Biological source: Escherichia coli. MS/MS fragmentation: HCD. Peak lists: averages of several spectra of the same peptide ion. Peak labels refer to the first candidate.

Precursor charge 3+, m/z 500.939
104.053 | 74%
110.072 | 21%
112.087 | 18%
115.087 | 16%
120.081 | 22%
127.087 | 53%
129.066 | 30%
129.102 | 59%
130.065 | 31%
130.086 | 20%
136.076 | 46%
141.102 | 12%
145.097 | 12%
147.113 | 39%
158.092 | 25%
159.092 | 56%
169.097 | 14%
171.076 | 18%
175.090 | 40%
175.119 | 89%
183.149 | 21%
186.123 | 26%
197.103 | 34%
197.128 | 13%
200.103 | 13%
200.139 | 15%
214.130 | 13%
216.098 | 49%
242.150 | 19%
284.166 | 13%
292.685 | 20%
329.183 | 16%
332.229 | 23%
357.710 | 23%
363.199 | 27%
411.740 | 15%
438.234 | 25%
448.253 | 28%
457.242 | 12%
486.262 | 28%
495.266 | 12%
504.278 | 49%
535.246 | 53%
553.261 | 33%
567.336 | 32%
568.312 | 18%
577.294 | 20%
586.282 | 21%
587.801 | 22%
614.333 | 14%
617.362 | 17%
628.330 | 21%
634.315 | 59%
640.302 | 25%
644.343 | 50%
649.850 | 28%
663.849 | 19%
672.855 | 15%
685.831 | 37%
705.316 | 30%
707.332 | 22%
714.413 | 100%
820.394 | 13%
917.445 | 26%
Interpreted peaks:
mz,ion
175.119,y1
634.315,y6
159.092,immonium W
644.343,y11^2+
197.103,b2-NH3
567.336,b5-NH3
448.253,y4
917.445,y8
158.092,y1-NH3
587.801,y10^2+
628.330,b11^2+
577.294,y5
292.685,b5^2+
663.849,b12^2+
112.087,immonium R-NH3
820.394,y7
214.130,b2
495.266,precursor-NH3^3+
Peptide: GRLTRPWGETTAR
Chance of being right: 99%
Lower-ranked matches: none in contention
Modified residues: none; Formula: C64H105N23O19; Theoretical neutral mass: 1499.7957 Da; Taxon: Escherichia coli